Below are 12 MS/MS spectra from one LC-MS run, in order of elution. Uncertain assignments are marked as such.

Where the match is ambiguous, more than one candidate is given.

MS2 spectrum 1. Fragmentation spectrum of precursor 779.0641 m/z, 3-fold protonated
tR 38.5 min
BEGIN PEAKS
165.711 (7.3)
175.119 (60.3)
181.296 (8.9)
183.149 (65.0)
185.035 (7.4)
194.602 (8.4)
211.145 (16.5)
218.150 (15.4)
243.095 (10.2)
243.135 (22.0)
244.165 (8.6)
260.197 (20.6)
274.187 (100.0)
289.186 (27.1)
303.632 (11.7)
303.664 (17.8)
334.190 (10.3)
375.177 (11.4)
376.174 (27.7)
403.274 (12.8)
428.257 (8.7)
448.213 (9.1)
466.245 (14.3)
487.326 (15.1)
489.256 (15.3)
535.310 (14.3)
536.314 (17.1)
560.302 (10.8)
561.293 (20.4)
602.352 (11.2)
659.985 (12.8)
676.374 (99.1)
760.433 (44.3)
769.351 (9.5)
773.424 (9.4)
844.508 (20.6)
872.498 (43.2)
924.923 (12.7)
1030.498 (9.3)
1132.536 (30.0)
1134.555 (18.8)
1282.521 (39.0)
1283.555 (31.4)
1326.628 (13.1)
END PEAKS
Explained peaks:
  260.197 y2 +LK
  487.326 y4 +QV
  244.165 y4++
  602.352 y5 +D
  1326.628 y11
  211.145 b2 +PI
  676.374 b6
  773.424 b7 +P
  872.498 b8 +V
  924.923 b16++
  183.149 a2
  844.508 a8
Best match: PIPRPDPVHNNEETHDQVLK
Est. probability: 90%
Not ruled out: none
Formula: C101H159N31O33 | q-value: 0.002 | Protein: Large ribosomal subunit protein mL42 (MRPL42, Q9Y6G3)

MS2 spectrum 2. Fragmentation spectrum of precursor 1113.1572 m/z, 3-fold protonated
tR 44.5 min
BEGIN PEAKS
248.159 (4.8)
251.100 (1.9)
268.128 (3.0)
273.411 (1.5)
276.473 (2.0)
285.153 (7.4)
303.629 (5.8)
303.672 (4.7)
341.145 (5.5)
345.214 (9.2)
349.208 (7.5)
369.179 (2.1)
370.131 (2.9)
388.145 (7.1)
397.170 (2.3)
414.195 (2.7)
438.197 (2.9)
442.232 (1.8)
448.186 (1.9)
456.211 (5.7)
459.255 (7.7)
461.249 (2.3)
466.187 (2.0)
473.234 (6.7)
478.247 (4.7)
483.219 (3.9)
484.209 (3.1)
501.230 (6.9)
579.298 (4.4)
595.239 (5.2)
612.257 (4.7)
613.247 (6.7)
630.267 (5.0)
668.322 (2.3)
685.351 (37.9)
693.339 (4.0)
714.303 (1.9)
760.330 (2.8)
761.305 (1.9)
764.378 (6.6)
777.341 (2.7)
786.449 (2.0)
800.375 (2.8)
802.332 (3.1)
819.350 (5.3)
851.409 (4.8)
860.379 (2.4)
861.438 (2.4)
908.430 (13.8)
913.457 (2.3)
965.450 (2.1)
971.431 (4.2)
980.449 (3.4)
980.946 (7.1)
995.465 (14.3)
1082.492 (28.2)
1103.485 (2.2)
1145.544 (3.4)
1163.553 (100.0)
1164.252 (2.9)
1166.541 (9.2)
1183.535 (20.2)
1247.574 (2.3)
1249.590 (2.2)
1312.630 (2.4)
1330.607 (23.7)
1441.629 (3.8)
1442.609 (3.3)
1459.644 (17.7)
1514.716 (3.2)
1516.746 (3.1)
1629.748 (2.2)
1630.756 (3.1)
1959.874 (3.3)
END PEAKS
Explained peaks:
  714.303 y6
  971.431 y8 +KE
  1312.630 y11 +PML
  1183.535 b20++
  1247.574 b21++ +K
Best match: FAFSPLSEEEEEDEQKEPMLKESFEGM[Oxidation]K via the M+1 peak
Est. probability: 20%
Not ruled out: FAFSPLSEEEEEDEQ[Deamidated]KEPMLKESFEGM[Oxidation]K, 5%; other, 75%
A deamidated peptide is hard to tell from a heavier isotope of the unmodified one.

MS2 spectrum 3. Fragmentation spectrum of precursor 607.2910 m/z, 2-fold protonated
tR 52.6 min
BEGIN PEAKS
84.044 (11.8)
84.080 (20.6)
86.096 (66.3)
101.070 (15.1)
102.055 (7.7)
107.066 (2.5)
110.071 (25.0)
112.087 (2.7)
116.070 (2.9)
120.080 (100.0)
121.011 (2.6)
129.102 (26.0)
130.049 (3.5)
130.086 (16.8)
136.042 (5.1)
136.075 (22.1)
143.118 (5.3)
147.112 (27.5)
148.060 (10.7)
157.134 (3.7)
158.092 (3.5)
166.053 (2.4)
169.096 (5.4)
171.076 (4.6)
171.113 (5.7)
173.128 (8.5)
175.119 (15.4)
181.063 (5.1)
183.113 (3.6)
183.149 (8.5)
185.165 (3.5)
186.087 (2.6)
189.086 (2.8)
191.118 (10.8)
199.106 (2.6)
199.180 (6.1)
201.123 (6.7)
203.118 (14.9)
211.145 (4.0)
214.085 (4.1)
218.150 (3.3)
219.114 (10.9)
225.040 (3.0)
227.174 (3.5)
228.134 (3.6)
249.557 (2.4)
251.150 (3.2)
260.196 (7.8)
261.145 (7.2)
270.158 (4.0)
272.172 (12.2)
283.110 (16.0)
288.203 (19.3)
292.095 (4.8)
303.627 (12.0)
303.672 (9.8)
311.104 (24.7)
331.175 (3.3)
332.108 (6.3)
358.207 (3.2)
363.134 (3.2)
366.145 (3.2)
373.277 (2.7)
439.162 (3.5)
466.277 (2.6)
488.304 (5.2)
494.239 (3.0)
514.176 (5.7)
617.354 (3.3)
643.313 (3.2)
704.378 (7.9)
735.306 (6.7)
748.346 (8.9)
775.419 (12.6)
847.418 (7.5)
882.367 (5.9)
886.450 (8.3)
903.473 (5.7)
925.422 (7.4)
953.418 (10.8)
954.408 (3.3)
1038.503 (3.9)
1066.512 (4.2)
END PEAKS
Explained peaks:
  147.112 y1 +K
  260.196 y2 +L
  373.277 y3 +L
  488.304 y4 +D
  617.354 y5 +E
  704.378 y6 +S
  775.419 y7 +A
  903.473 y8 +Q
  1066.512 y9 +M[Dioxidation]
  311.104 b2 +FM[Dioxidation]
  439.162 b3 +Q
  129.102 y1-H2O
  130.086 y1-NH3
  886.450 y8-NH3
  283.110 a2
  332.108 int. SED
  363.134 int. M[Dioxidation]QA
  84.044 immonium E-H2O
  84.080 immonium K-NH3
  86.096 immonium L/I
  101.070 immonium Q
  102.055 immonium E
  120.080 immonium F
Best match: FM[Dioxidation]QASEDLLK
Est. probability: 90%
Not ruled out: none
Formula: C52H84N12O19S | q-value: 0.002

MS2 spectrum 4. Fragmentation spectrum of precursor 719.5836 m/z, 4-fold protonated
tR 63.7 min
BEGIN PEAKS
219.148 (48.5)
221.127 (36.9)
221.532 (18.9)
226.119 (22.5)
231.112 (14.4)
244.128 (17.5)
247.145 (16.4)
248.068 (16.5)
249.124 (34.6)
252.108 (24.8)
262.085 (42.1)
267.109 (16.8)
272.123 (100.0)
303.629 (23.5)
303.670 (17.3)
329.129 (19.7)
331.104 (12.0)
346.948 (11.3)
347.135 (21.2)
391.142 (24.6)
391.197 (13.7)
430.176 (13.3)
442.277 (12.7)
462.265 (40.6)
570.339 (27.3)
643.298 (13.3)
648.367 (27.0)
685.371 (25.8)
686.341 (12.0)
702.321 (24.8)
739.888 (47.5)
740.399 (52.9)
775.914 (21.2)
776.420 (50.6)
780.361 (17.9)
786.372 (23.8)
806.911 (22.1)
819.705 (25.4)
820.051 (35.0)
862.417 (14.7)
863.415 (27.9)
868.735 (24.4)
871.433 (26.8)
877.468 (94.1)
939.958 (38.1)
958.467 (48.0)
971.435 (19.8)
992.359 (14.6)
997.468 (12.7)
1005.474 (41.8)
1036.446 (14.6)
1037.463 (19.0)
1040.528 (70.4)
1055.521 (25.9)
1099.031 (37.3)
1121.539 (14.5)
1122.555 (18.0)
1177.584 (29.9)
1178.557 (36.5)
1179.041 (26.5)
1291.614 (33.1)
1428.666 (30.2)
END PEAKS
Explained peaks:
  462.265 y4
  648.367 y5 +K[Carboxymethyl]
  776.420 y6 +Q
  877.468 y7 +T
  1040.528 y8 +Y
  1177.584 y9 +H
  1291.614 y10 +N
  1428.666 y11 +H
  806.911 y13++ +AL
  871.433 y14++ +E
  939.958 y15++ +H
  1005.474 y16++ +M
  1178.557 y19++ +C[Carbamidomethyl]SV
  819.705 y20+++ +T
  868.735 y21+++ +F
  272.123 b3 +GDV
  862.417 y14-H2O++
  244.128 a3
  347.135 int. C[Carbamidomethyl]SV
Best match: GDVFTC[Carbamidomethyl]SVMHEALHNHYTQK[Carboxymethyl]SISR
Est. probability: 75%
Not ruled out: other, 25%

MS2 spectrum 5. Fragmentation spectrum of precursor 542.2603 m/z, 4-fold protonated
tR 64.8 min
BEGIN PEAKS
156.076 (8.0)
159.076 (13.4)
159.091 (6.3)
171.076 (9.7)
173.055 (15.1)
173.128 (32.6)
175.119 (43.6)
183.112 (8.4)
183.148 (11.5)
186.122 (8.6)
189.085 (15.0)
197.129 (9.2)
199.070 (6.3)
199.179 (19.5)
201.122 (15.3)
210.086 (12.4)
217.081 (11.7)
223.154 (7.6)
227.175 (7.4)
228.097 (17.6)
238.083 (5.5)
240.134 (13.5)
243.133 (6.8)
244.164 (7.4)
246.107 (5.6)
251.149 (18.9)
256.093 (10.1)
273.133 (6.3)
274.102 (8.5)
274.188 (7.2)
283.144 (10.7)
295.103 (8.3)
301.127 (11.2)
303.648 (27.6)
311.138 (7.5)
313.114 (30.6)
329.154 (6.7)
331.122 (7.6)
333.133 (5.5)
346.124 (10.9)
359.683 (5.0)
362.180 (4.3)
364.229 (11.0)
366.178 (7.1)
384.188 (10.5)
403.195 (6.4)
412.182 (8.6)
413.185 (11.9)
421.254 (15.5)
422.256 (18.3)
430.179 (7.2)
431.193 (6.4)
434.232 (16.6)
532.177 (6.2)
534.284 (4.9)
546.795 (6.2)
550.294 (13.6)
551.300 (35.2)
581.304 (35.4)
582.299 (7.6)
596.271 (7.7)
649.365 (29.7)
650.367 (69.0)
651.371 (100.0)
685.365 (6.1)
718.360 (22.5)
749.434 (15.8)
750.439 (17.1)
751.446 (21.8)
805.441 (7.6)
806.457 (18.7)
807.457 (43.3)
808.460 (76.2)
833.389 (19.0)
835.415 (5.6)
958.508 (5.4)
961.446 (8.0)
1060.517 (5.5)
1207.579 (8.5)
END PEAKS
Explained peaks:
  175.119 y1 +R
  434.232 y4 +TSA
  581.304 y5 +F
  718.360 y6 +H
  359.683 y6++
  833.389 y7 +N[Deamidated]
  961.446 y8 +Q
  1060.517 y9 +V
  1207.579 y10 +F
  403.195 y10+++
  201.122 b2 +VT
  183.112 b2-H2O
  173.128 a2
Best match: VTSEELHYFVQN[Deamidated]HFTSAR
Est. probability: 95%
Not ruled out: none
Formula: C97H140N26O31 | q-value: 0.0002 | Protein: Cytochrome b-c1 complex subunit 2, mitochondrial (UQCRC2, P22695)

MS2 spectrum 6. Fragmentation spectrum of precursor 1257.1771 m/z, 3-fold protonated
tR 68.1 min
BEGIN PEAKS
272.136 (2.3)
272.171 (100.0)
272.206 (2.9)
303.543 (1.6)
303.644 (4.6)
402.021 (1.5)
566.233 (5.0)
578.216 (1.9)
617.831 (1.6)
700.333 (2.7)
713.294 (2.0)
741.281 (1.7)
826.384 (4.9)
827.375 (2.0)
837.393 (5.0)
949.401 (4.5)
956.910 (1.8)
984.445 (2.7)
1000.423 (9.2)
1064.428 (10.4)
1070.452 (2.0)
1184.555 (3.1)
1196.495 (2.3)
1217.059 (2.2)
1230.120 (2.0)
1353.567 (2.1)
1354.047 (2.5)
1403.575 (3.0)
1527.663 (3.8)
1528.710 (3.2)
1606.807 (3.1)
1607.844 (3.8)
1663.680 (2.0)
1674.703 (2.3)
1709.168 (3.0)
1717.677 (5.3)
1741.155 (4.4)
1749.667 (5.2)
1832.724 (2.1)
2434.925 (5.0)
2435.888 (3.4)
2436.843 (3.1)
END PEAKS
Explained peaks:
  272.171 y2 +PR
  700.333 y6
  837.393 y7 +H
  1527.663 y13
  1353.567 y23++
  949.401 b8
  1064.428 b9 +N[Deamidated]
  1749.667 b30++
  1832.724 y31-H2O++
  1000.423 b9-CH4SO
  1741.155 b30-NH3++
Best match: SSVM[Oxidation]RENEN[Deamidated]GEEEEEEAEFGEEDLFHQQGDPR
Est. probability: 55%
Not ruled out: other, 45%

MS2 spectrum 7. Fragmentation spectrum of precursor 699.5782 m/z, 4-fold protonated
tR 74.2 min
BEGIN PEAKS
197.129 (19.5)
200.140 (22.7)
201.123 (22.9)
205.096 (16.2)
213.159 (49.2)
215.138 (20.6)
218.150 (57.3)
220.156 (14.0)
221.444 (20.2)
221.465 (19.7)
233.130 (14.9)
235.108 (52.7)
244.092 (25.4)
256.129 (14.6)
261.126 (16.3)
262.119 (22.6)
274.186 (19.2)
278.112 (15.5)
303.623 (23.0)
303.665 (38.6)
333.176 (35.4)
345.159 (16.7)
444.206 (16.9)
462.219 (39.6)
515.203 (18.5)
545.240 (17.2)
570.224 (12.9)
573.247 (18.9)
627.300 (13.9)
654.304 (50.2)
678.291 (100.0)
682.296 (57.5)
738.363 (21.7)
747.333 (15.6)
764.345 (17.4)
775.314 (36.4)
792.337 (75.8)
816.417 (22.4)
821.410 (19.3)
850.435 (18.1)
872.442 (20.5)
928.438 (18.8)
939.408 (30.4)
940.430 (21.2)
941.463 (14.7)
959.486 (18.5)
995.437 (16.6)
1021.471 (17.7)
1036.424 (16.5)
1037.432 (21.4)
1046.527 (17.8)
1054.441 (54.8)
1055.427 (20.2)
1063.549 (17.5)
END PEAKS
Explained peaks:
  792.337 y7
  939.408 y8 +F
  627.300 y10++ +WK
  201.123 b2 +LS
  682.296 b6
  928.438 b16++
  775.314 y7-NH3
Best match: LSC[Carbamidomethyl]AYSGFSSPRVEWKFDQGDTTR via the M+1 peak
Est. probability: 60%
Not ruled out: other, 40%

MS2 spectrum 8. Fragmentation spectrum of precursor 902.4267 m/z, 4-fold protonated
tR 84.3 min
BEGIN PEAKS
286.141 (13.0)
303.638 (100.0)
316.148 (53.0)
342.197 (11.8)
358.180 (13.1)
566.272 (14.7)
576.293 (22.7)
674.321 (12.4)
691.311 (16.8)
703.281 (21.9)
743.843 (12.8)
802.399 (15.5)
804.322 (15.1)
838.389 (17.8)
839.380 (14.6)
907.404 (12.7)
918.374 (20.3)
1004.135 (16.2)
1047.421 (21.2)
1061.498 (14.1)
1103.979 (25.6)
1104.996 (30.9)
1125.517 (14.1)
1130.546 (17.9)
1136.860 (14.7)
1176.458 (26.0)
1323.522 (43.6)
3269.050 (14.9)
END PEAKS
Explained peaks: no ion series assigned
Best match: no confident match

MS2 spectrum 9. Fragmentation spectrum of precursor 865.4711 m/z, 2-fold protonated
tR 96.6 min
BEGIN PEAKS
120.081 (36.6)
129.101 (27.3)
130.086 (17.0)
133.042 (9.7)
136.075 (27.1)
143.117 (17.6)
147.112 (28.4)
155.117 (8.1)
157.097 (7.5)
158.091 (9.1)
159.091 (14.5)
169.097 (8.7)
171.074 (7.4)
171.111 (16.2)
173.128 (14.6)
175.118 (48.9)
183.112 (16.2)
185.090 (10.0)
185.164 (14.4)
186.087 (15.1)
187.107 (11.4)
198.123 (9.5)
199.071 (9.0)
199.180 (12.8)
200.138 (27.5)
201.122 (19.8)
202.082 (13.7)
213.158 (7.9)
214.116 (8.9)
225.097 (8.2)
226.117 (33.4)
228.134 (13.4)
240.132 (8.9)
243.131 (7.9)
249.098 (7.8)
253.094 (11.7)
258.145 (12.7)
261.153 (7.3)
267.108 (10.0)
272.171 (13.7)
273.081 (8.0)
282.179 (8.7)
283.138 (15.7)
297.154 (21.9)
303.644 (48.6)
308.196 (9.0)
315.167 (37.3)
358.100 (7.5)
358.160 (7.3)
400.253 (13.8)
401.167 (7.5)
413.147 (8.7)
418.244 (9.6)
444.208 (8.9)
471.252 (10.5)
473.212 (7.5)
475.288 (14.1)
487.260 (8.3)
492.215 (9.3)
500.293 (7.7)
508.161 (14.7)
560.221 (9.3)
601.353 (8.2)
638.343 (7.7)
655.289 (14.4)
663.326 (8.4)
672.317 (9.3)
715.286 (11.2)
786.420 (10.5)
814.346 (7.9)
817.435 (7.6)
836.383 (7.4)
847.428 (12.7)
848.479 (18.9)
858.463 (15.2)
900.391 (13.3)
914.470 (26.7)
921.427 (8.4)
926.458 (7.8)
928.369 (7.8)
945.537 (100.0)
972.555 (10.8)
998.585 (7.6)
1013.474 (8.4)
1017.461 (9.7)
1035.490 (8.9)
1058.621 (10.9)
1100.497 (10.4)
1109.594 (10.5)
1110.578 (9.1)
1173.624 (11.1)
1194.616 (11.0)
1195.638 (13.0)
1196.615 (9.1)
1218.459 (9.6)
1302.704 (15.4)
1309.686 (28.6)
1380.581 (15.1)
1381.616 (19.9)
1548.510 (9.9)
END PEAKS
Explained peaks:
  147.112 y1 +K
  261.153 y2 +N
  475.288 y4 +TL
  638.343 y5 +Y
  848.479 y7 +PL
  945.537 y8 +P
  1058.621 y9 +L
  1302.704 y11 +ED
  201.122 b2 +IS
  315.167 b3 +N
  672.317 b6 +IED
  129.101 y1-H2O
  130.086 y1-NH3
  183.112 b2-H2O
  297.154 b3-H2O
  655.289 b6-NH3
  173.128 a2
  308.196 int. LPP
  358.160 int. IED
  444.208 int. SNIE
  136.075 immonium Y
Best match: ISNIEDLPPLYTLNK
Est. probability: 99%
Not ruled out: none
Formula: C79H128N18O25 | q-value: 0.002 | Protein: Double-stranded RNA-specific editase 1 (ADARB1, P78563)

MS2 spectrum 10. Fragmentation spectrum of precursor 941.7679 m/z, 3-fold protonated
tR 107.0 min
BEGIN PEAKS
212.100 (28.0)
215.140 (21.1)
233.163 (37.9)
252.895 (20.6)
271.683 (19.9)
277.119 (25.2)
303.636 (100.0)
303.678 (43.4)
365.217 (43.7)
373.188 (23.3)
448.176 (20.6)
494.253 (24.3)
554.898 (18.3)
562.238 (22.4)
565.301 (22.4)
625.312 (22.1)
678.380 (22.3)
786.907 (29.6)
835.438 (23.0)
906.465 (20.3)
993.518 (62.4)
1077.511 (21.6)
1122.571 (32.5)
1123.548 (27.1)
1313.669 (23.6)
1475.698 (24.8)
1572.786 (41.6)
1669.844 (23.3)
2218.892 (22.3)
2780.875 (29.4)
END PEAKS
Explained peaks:
  365.217 y3 +FAK
  494.253 y4 +E
  565.301 y5 +A
  678.380 y6 +L
  993.518 y9 +SLD
  1122.571 y10 +E
  215.140 b2 +LT
Best match: LTEM[Oxidation]AASSQGNFEGNFESLDLAEFAK via the M+1 peak
Est. probability: 85%
Not ruled out: other, 15%
Formula: C122H184N30O45S | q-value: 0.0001 | Protein: FUN14 domain-containing protein 2 (FUNDC2, Q9BWH2)

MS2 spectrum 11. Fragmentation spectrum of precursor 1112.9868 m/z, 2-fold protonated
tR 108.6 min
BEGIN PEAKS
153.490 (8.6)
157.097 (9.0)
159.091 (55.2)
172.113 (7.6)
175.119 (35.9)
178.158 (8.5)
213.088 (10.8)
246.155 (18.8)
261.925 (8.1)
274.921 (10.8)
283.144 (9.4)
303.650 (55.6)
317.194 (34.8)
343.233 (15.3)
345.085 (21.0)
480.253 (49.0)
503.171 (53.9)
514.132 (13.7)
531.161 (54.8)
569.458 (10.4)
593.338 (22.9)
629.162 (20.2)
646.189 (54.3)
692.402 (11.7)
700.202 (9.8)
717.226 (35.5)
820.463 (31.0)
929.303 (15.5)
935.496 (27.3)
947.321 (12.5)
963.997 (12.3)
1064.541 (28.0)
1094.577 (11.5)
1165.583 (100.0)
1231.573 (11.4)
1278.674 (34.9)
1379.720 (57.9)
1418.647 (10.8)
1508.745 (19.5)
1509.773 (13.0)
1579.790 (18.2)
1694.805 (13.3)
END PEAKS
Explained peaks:
  175.119 y1 +R
  246.155 y2 +A
  317.194 y3 +A
  480.253 y4 +Y
  593.338 y5 +I
  692.402 y6 +V
  820.463 y7 +Q
  935.496 y8 +D
  1064.541 y9 +E
  1165.583 y10 +T
  1278.674 y11 +L
  1379.720 y12 +T
  1508.745 y13 +E
  1579.790 y14 +A
  1694.805 y15 +D
  345.085 b3 +C[Carbamidomethyl]SN[Ammonia-loss]
  531.161 b4 +W
  646.189 b5 +D
  717.226 b6 +A
  947.321 b8 +ET
  514.132 b4-NH3
  629.162 b5-NH3
  700.202 b6-NH3
  929.303 b8-H2O
  503.171 a4
  159.091 immonium W
Best match: C[Carbamidomethyl]SN[Ammonia-loss]WDAETLTEDQVIYAAR
Est. probability: 70%
Not ruled out: other, 30%

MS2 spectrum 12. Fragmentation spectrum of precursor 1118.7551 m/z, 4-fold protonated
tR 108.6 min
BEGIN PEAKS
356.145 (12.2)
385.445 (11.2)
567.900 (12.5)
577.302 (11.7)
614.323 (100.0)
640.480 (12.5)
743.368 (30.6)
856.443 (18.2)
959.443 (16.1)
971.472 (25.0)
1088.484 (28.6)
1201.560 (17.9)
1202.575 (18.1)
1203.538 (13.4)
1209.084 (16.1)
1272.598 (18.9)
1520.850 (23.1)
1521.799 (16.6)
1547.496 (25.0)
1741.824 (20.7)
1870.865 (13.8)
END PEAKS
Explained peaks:
  614.323 y5
  743.368 y6 +E
  856.443 y7 +L
  971.472 y8 +D
  959.443 b9
  1088.484 b10 +E
  1201.560 b11 +L
  1272.598 b12 +A
  1741.824 b16
  356.145 int. PEE
Best match: SDASREELAELAQQVNPEEIQLGEDEDEDEMDLEPNEVR via the M+1 peak
Est. probability: 55%
Not ruled out: other, 45%

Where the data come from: Organisms in this study: Caenorhabditis elegans and Homo sapiens. Protease used: trypsin. The instrument was Q Exactive HF, and the fragmentation method was HCD.